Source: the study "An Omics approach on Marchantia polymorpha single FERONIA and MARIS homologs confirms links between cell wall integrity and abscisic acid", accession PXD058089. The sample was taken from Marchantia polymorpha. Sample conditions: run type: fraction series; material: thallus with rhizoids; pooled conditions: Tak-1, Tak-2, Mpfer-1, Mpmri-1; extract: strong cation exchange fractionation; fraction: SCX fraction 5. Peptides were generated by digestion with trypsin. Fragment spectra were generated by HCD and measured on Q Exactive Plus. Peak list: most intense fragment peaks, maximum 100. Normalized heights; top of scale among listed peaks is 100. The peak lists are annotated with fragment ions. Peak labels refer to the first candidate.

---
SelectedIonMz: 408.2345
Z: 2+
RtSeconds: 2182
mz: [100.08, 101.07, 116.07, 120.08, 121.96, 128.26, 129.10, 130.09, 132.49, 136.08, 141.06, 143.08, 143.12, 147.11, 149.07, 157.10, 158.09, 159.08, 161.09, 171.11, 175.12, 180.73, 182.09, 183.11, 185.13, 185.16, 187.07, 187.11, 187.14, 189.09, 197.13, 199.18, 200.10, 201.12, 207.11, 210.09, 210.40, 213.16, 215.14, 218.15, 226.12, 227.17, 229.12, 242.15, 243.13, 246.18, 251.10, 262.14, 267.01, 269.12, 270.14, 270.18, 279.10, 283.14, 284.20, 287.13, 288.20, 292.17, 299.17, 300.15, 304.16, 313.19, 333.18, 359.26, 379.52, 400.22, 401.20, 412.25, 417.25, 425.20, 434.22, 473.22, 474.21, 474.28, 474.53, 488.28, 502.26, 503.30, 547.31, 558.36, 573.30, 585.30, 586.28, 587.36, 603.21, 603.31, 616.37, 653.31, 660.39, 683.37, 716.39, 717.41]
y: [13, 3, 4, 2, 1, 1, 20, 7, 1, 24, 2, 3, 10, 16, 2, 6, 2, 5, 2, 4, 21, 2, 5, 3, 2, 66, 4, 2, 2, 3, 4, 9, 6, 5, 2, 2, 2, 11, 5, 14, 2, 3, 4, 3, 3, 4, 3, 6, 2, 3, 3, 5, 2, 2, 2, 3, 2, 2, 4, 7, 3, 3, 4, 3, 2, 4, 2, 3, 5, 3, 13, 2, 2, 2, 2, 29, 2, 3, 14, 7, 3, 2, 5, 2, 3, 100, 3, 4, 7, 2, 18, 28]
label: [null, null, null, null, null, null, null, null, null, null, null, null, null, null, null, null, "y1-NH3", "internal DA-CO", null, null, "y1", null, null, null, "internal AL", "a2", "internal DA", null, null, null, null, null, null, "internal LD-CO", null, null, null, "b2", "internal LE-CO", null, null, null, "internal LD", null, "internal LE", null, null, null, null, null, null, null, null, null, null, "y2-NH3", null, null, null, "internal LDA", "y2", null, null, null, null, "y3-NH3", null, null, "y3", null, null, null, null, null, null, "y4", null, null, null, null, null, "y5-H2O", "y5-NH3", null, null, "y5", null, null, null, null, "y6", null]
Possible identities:
1. VLDALER (prob. 0.85)
2. VIDALER (prob. 0.15)
The sequence fits with Ile and with Leu.
PTMs: none; Elemental formula: C35H62N10O12; Monoisotopic mass: 814.4549 Da; Share of listed intensity explained: 47%; Bonds covered: 6 of 6; Measured neutral mass: 814.454 Da; Residues whose order the peaks leave open: none